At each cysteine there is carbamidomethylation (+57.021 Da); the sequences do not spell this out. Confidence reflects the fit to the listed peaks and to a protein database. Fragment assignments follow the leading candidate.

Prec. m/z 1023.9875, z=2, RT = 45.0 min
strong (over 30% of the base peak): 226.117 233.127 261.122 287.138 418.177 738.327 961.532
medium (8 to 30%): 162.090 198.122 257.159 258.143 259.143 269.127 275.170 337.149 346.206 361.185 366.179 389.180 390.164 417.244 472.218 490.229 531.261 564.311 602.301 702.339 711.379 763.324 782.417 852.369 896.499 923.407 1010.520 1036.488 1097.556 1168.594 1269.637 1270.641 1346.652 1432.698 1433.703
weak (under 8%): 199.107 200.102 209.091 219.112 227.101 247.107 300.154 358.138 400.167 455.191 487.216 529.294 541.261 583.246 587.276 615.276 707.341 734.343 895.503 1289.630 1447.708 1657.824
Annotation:
a1: 162.090
int. PQ-CO: 198.122
int. EP-CO: 199.107
int. AQ: 200.102
int. EP-H2O: 209.091
int. AF: 219.112
int. PQ: 226.117
int. EP: 227.101
a2: 233.127
y2-H2O: 257.159
y2-NH3: 258.143
b2: 261.122
y2: 275.170
int. DLA: 300.154
y3: 346.206
int. AFF: 366.179
int. PQY: 389.180
b3: 390.164
y4: 417.244
b4: 487.216
int. PQYT: 490.229
y5: 564.311
a5: 587.276
b5: 615.276
y6: 711.379
y7: 782.417
y8: 895.503
y8+i: 896.499
y9: 1010.520
y10: 1097.556
y11: 1168.594
y12: 1269.637
y13: 1432.698
y13+i: 1433.703
y15: 1657.824
Matches:
  [+26.0157]-YAEPQYTASDLAFFAAQK, probability 0.90
Calculated mass: 2045.9735 Da; Error: -6.4 ppm; Intensity explained: 63%; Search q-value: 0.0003; Source protein: Beta-ketoacyl-acyl-carrier-protein synthase I (Fjoh_0446, A5FMT1); Organism: Flavobacterium johnsoniae

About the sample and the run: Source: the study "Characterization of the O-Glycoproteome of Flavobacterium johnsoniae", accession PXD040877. Sample source (organism): Flavobacterium johnsoniae UW101. The sample: strain: UW101; material: soluble fraction; extract: SDS-PAGE gel bands, trypsin digest. The proteins had been digested by trypsin. The mass spectrometer was Orbitrap Fusion Lumos.